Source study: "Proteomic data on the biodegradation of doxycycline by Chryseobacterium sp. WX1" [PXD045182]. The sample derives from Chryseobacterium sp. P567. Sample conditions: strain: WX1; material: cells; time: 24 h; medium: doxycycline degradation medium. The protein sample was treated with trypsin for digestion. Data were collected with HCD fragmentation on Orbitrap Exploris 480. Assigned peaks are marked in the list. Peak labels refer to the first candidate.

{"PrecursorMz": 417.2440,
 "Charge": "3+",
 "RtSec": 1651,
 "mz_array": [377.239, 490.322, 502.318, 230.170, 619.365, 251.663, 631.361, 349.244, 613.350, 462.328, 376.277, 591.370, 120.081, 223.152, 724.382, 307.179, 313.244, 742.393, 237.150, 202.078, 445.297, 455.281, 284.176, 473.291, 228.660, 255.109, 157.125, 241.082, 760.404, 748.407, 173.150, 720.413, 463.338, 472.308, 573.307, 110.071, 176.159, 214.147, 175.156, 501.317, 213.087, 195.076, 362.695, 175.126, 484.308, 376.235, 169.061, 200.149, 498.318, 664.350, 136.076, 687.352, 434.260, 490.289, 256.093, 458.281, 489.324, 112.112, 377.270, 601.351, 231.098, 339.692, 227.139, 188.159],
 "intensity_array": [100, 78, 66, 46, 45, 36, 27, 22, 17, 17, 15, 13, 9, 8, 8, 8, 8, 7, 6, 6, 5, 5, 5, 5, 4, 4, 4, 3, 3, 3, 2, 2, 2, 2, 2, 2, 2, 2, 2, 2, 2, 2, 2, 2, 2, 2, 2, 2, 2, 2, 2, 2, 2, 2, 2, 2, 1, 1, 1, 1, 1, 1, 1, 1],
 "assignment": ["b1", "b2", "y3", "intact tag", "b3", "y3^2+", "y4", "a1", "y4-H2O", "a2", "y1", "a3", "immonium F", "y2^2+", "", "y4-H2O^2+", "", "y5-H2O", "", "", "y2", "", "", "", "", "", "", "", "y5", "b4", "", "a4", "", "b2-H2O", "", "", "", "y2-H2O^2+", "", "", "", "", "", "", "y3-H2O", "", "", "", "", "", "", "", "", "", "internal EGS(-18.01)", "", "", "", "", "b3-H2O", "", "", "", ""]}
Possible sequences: {"(+229.16)-FLEEGS(-18.01)K(+229.16)": "very likely"}
Molecular formula: C52[13C]8H94N10[15N]2O16
Precursor mass error: -1.4 ppm
Share of listed intensity explained: 83%
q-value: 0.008
Stretches of unproven order: none